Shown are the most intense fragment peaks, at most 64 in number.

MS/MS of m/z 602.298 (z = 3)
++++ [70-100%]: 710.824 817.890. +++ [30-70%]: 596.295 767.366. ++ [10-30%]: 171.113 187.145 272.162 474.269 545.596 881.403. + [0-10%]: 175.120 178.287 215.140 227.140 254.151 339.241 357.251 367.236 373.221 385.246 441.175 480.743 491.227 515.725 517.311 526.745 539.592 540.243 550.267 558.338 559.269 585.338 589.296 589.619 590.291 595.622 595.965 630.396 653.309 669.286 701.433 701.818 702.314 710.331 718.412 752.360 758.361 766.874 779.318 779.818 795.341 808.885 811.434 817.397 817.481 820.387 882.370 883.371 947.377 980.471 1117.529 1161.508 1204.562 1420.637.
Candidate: GITIN[Deamidated]TSHVEYDTPTR 0.99
Mods: deamidation on N5
Formula: C77H121N21O29
Monoisotopic mass: 1803.8639 Da
Explained intensity: 84%
Bonds covered: 13 of 15
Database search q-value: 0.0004
Protein match: Elongation factor Tu (tufA, P0A6N3)
Protein positions: 60-75
Annotated peaks:
b2	171.11
y1	175.12
IT-CO internal	187.15
IT internal	215.14
b3-H2O	254.15
b3	272.16
a4	357.25
b4-H2O	367.24
y3	373.22
b4	385.25
N[Deamidated]TSH internal	441.18
y4	474.27
y14+++	545.60
y9-H2O++	550.27
y9++	559.27
y5	589.30
precursor-H2O+++	596.30
y11++	653.31
y12-H2O++	701.82
y12-NH3++	702.31
y12++	710.82
y6	752.36
y13-H2O++	758.36
y13++	767.37
y14-H2O++	808.89
y14++	817.89
y7	881.40
y8	980.47
y9	1117.53
y10	1204.56
y12	1420.64

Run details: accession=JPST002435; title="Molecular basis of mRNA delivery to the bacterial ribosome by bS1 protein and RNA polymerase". Species of origin: Escherichia coli. Conditions of this sample: fraction: peptide SEC fraction 11. enzyme=trypsin. Instrument: Orbitrap Fusion Lumos, HCD.